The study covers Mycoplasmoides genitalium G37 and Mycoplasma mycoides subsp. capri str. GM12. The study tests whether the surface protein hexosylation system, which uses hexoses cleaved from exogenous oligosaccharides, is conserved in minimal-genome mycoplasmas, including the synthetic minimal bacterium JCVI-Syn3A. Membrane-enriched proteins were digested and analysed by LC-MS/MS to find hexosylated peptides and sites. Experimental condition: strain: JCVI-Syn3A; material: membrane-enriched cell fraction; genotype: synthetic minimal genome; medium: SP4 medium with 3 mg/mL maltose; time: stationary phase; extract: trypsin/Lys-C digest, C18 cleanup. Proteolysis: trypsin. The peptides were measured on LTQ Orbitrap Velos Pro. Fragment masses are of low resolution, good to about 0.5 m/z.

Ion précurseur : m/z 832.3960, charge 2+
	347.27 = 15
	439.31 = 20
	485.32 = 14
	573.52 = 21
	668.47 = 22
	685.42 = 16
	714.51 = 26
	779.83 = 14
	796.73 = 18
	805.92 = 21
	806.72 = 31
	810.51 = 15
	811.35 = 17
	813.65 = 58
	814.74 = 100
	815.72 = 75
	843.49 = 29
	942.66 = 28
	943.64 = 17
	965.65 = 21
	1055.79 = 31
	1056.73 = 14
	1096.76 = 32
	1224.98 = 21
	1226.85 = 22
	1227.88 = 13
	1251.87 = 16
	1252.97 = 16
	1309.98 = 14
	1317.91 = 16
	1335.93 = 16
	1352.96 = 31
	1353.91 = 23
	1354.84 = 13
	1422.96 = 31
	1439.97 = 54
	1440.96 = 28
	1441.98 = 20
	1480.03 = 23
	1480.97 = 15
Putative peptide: SHSQQMNSFQAASLK, 99%
Mods: none | Chemical formula: C69H110N22O24S | Calculated mass: 1662.7784 Da | Precursor mass error: -0.6 ppm | Explained intensity: 34% | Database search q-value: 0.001 | Protein: Acyltransferase family protein (TS59_0635, A0AAE2EIV3) | Location: 189-203
Marked peaks:
813.65  b7
1439.97  y13
1096.76  y10
1422.96  y13-NH3
1352.96  y12
1440.96  y13+i
1353.91  y12+i
965.65  y9
1224.98  y11
1317.91  b12
1335.93  y12-NH3
347.27  y3